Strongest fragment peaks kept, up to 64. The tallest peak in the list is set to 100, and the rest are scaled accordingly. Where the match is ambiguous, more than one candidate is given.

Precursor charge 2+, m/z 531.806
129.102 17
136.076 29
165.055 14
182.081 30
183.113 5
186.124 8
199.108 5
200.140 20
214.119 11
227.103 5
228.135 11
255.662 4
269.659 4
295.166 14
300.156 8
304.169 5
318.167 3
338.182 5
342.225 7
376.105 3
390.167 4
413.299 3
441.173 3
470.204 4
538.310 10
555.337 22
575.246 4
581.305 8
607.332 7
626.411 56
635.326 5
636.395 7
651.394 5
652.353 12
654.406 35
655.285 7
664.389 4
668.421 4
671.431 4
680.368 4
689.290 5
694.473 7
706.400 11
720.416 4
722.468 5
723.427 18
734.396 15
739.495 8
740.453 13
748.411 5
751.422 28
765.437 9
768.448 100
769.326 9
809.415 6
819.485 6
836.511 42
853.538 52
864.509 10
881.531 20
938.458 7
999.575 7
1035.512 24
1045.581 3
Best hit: GKRVNVNLY
Confidence: near certain
PTMs: none
Cleavages seen: 6 of 8
Protein match: Galectin (lec-5, G5EFI4)
Protein positions: 206-214
Species: Caenorhabditis elegans
Precursor neutral mass: 1061.597 Da
Order taken from the database: G1-K2, V4-N5
Peak annotations:
129.102 17 ?
136.076 29 Imm-Y
165.055 14 ?
182.081 30 y1
183.113 5 ?
186.124 8 b2
199.108 5 ?
200.140 20 ?
214.119 11 ?
227.103 5 ?
228.135 11 ?
255.662 4 ?
269.659 4 b5-NH3²⁺
295.166 14 y2
300.156 8 ?
304.169 5 ?
318.167 3 ?
338.182 5 ?
342.225 7 b3
376.105 3 ?
390.167 4 ?
413.299 3 ?
441.173 3 ?
470.204 4 ?
538.310 10 b5-NH3
555.337 22 b5
575.246 4 ?
581.305 8 ?
607.332 7 ?
626.411 56 a6
635.326 5 ?
636.395 7 b6-H2O
651.394 5 ?
652.353 12 ?
654.406 35 b6
655.285 7 ?
664.389 4 ?
668.421 4 ?
671.431 4 ?
680.368 4 ?
689.290 5 ?
694.473 7 ?
706.400 11 ?
720.416 4 ?
722.468 5 ?
723.427 18 ?
734.396 15 ?
739.495 8 ?
740.453 13 a7
748.411 5 ?
751.422 28 b7-NH3
765.437 9 ?
768.448 100 b7
769.326 9 ?
809.415 6 ?
819.485 6 ?
836.511 42 ?
853.538 52 a8
864.509 10 b8-NH3
881.531 20 b8
938.458 7 ?
999.575 7 ?
1035.512 24 ?
1045.581 3 ?

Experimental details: Species: Caenorhabditis elegans. The sample: strain: syp-4::ha(ie29); gfp::cosa-1(meIs8); genotype: HA-tagged SYP-4, GFP-tagged COSA-1; material: meiotic nuclei from germline; time: young adult (48 hours after L1); medium: peptone-enriched nematode growth medium with E. coli OP50; treatment: bait: anti-HA antibody (SYP-4::HA); extract: anti-HA immunoprecipitation, in-gel digestion. Enzyme: chymotrypsin.